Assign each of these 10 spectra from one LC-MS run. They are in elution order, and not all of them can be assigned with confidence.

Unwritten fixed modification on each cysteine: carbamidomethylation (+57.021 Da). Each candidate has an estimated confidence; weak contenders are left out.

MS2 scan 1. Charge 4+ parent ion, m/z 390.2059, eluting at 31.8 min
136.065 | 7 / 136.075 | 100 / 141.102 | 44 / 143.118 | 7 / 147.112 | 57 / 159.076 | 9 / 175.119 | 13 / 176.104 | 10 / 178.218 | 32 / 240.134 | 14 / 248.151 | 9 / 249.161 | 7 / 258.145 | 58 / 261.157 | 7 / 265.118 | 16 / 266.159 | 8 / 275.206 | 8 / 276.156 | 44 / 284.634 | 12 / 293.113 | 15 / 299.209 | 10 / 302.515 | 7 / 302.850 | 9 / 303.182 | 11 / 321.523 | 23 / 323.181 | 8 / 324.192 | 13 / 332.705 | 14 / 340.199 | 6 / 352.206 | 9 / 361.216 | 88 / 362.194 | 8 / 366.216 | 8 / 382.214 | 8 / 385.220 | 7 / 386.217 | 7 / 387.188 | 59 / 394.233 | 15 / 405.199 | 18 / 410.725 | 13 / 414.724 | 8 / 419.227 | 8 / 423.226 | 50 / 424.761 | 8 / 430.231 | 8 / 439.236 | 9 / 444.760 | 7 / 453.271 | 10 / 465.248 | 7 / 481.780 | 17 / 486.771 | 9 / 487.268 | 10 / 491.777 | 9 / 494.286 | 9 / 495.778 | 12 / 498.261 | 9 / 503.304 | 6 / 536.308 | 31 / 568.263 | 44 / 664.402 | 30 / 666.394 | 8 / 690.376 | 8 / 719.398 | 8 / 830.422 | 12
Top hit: HKNPK(gg)TGIYEEK
ID confidence: 95%
Monoisotopic mass: 1556.7947 Da | Source protein: Calnexin (CANX, P27824) | Residues whose order the peaks leave open: H1-K2, N3-K5
Annotation: [(136.075, "Y immonium"), (147.112, "y1"), (159.076, "internal TG"), (248.151, "b2-H2O"), (258.145, "y2-H2O"), (265.118, "internal YE-CO"), (266.159, "b2"), (276.156, "y2"), (284.634, "y4(2+)"), (293.113, "internal YE"), (340.199, "internal PK(gg)"), (352.206, "a3"), (362.194, "b3-H2O"), (387.188, "y3-H2O"), (405.199, "y3"), (410.725, "b6(2+)"), (430.231, "b7-H2O(2+)"), (439.236, "b7(2+)"), (486.771, "b8-H2O(2+)"), (487.268, "b8-NH3(2+)"), (495.778, "b8(2+)"), (568.263, "y4"), (719.398, "b5")]

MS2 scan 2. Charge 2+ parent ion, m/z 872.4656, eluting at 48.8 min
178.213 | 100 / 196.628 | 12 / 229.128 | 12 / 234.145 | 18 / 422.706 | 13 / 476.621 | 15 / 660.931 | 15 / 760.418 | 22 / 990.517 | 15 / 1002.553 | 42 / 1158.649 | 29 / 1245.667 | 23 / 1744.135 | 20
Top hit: ALAENSGVK(gg)ANEVISK
ID confidence: 90%
Monoisotopic mass: 1742.9163 Da | Source protein: T-complex protein 1 subunit theta (CCT8, P50990) | Residues whose order the peaks leave open: A1-N5, G7-V8, A10-I14, S15-K16
Annotation: [(234.145, "y2"), (760.418, "y7"), (1002.553, "y8"), (1158.649, "y10"), (1245.667, "y11")]

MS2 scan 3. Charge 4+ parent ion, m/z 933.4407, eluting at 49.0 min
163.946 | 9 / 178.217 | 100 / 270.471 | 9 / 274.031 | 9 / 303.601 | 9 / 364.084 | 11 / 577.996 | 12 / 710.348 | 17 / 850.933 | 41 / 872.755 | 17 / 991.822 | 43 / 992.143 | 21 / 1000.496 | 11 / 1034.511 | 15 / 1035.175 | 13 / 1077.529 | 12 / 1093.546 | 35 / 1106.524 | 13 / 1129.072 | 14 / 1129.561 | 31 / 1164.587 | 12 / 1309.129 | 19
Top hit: EPTSSEQGGLEGSGSAAGEGK(gg)PALSEEERQEQTKR
ID confidence: 60%
Annotation: [(710.348, "y11(2+)"), (850.933, "y14(2+)"), (872.755, "y24(3+)"), (1000.496, "y16(2+)"), (1093.546, "y18(2+)"), (1129.072, "y19(2+)"), (1164.587, "y20(2+)")]

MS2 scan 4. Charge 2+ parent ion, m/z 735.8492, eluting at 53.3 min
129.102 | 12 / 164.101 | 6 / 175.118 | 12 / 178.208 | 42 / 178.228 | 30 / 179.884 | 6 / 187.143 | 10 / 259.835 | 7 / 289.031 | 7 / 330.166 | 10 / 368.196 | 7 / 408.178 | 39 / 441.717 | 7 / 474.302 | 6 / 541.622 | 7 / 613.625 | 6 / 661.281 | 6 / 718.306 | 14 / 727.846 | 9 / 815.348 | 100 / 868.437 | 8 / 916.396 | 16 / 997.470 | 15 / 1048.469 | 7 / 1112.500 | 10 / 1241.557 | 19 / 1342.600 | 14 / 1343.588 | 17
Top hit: KTEDECSFVSLR
ID confidence: 99%
Monoisotopic mass: 1469.6820 Da | Source protein: E3 ubiquitin-protein ligase RNF213 (RNF213, Q63HN8) | Residues whose order the peaks leave open: C6-F8, V9-L11
Annotation: [(175.118, "y1"), (474.302, "y4"), (868.437, "y7"), (997.470, "y8"), (1112.500, "y9"), (1241.557, "y10"), (1342.600, "y11")]

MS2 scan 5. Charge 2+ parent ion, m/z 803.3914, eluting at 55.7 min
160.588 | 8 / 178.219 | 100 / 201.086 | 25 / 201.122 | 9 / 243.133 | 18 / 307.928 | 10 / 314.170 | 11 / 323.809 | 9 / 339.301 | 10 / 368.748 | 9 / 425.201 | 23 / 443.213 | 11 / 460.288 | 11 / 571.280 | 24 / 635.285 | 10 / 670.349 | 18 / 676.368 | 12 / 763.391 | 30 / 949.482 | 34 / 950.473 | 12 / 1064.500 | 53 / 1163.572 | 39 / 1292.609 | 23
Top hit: EALEVDWSSEK(gg)AK
ID confidence: 95%
Monoisotopic mass: 1604.7682 Da | Source protein: SUMO-activating enzyme subunit 1 (SAE1, Q9UBE0) | Residues whose order the peaks leave open: E1-A2, S9-E10, K11-K13
Annotation: [(201.086, "b2"), (201.122, "y2-NH3"), (243.133, "internal LE"), (314.170, "b3"), (425.201, "b4-H2O"), (443.213, "b4"), (460.288, "y3"), (676.368, "y5"), (763.391, "y6"), (949.482, "y7"), (1064.500, "y8"), (1163.572, "y9"), (1292.609, "y10")]

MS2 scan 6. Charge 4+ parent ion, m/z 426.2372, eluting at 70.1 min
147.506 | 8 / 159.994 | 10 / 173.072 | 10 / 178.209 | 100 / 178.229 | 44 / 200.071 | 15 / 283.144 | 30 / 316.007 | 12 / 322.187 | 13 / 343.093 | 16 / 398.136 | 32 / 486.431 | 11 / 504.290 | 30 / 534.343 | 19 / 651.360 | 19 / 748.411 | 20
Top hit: LAHLVLFCPFSK(gg)R
ID confidence: 90%
Monoisotopic mass: 1700.9185 Da | Source protein: Divergent protein kinase domain 1B (DIPK1B, Q5VUD6) | Residues whose order the peaks leave open: L1-H3, L4-V5, L6-C8, S11-R13
Annotation: [(322.187, "b3"), (504.290, "y3"), (534.343, "b5"), (651.360, "y4"), (748.411, "y5")]

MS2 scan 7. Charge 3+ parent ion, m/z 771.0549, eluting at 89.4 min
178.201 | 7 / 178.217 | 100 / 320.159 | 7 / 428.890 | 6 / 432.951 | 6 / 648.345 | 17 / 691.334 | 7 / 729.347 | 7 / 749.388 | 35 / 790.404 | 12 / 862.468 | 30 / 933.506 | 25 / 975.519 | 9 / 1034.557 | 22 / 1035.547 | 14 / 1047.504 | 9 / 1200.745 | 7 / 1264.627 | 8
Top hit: GVYEK(gg)VGEATETALTCLVEK
ID confidence: 90%
Monoisotopic mass: 2310.1413 Da | Residues whose order the peaks leave open: G1-Y3, E4-K5, G7-A9, T10-E11, C16-K20
Annotation: [(320.159, "b3"), (648.345, "y5"), (691.334, "b5"), (749.388, "y6"), (790.404, "b6"), (862.468, "y7"), (933.506, "y8"), (1034.557, "y9"), (1047.504, "b9"), (1264.627, "y11")]

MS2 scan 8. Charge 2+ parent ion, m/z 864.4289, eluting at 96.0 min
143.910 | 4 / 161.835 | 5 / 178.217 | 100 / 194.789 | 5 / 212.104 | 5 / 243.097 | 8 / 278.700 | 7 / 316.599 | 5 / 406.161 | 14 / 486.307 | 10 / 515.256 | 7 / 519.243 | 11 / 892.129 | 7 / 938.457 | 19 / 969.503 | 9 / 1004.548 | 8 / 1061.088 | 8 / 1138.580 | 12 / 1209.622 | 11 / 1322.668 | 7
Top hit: (ac)-AEYLASIFGTEK(gg)DK
ID confidence: 85%
Monoisotopic mass: 1726.8414 Da | Residues whose order the peaks leave open: A1-E2, S6-I7, F8-K14
Annotation: [(243.097, "b2"), (406.161, "b3"), (519.243, "b4"), (938.457, "y7"), (1138.580, "y9"), (1209.622, "y10")]

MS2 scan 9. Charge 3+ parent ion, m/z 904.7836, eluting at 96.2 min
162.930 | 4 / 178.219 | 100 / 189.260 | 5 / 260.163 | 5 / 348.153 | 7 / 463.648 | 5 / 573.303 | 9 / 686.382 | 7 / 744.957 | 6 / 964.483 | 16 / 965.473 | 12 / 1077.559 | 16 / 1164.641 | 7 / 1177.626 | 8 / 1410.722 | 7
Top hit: SSSQEVEAK(gg)ELSFVLDYINQSPK
ID confidence: 60%
Annotation: [(573.303, "y5"), (686.382, "y6"), (964.483, "y8"), (1077.559, "y9"), (1410.722, "y12")]

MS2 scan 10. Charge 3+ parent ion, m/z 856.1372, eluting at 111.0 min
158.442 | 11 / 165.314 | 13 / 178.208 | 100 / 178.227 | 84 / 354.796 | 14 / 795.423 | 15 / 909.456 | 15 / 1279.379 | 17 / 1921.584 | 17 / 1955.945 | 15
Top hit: VFTMQDLLQLIK(gg)INPTSSLYK
ID confidence: 60%
Annotation: [(795.423, "y7"), (909.456, "y8")]

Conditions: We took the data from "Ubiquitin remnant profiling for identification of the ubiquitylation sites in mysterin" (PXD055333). Derived from Homo sapiens. Experimental condition: strain: HEK293T; material: cells; genotype: mysterin RZ finger mutant (H4509A) overexpression; extract: K-ε-GG ubiquitin remnant peptide enrichment. Proteolytic enzyme: trypsin. Instrument: Orbitrap Fusion Lumos; fragmentation: HCD.